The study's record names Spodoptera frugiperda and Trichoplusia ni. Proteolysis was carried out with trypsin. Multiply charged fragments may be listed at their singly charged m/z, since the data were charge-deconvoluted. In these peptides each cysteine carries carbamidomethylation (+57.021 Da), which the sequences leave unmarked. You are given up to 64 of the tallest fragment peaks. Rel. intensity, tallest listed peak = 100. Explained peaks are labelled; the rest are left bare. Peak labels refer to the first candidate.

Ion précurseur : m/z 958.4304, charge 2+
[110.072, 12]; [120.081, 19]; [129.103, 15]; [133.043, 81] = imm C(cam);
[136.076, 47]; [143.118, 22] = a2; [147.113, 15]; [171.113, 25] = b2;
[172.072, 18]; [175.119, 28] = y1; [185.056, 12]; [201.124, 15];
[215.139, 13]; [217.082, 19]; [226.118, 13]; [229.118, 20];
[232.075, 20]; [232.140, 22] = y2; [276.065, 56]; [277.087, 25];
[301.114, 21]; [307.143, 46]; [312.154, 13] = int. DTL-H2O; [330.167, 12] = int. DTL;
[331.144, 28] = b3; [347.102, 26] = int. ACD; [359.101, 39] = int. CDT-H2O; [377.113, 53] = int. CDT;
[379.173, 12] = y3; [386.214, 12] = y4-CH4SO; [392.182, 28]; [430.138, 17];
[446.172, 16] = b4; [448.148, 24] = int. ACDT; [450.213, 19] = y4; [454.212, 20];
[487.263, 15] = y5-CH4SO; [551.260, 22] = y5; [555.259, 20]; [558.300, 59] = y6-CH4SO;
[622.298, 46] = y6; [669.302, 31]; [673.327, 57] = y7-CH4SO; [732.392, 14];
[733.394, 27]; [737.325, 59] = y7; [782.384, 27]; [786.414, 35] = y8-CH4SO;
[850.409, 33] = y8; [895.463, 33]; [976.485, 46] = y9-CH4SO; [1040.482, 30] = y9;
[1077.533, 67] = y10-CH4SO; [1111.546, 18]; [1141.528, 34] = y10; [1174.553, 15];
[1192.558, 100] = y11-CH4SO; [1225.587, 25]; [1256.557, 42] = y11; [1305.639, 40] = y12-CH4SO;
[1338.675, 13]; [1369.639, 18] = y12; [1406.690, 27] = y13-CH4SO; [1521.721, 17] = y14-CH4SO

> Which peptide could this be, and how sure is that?
1. VACDTLDTW[Trp->Kynurenin]IDATAM[Oxidation]GR	90%

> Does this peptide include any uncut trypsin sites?
No, none.

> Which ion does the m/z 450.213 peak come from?
It is y4 at m/z 450.213: the last 4 residues (AMGR), charge 1+.

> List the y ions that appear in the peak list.
y1, y2, y3, y4, y5, y6, y7, y8, y9, y10, y11 and y12.

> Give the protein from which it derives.
Dynein heavy chain, cytoplasmic (LOC118274050, A0A9R0EEP0, Spodoptera frugiperda), residues 4224 to 4240; the same sequence is also encoded elsewhere (other genes: 3).